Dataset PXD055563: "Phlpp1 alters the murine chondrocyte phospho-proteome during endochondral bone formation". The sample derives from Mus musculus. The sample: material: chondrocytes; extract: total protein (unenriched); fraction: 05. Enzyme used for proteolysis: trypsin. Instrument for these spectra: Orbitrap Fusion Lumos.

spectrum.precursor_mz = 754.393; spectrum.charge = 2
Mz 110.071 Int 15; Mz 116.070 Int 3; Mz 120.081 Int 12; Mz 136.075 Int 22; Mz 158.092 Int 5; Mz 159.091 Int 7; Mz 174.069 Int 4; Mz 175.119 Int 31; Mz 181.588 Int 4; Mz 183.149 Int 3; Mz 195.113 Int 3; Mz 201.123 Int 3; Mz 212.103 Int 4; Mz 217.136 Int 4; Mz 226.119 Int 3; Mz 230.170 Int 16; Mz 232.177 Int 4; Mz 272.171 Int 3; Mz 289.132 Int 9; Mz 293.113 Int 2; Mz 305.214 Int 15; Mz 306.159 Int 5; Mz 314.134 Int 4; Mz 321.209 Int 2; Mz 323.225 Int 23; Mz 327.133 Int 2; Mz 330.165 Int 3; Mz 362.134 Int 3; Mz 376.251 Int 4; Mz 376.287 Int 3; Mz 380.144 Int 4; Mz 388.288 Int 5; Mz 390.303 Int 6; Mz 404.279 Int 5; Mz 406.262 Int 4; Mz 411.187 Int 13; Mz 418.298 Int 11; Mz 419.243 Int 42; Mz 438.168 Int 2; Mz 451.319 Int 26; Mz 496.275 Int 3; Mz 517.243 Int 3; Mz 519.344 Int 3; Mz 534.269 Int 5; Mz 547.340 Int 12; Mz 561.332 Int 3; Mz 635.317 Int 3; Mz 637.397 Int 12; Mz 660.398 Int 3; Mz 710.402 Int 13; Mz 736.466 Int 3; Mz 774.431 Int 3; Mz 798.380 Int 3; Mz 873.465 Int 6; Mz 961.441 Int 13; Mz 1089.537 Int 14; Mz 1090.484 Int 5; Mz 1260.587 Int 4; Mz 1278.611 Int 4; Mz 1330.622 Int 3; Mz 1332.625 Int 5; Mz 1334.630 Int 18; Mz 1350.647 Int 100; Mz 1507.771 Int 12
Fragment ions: 175.119 [y1], 306.159 [y2], 419.243 [y3], 534.269 [y4], 635.317 [y5], 798.380 [y6], 961.441 [y7], 1090.484 [y8], 418.298 [b1], 547.340 [b2], 710.402 [b3], 873.465 [b4], 1089.537 [b6], 158.092 [y1-NH3], 289.132 [y2-NH3], 517.243 [y4-NH3], 390.303 [a1], 519.344 [a2], 1507.771 [prec], 330.165 [int. TDI], 362.134 [int. YTD-H2O], 380.144 [int. YTD], 136.075 [Imm-Y], 305.214 [tag ion]
Rank 1: [+304.2071]-LEYYTDIMR
Probability: 0.99
Modified residues: a TMTpro tag on the N-terminus; Formula: C62[13C]7H107N13[15N]2O20S; Explained intensity: 42%; Backbone bonds with an ion: 8 of 8; Residues whose order the peaks leave open: none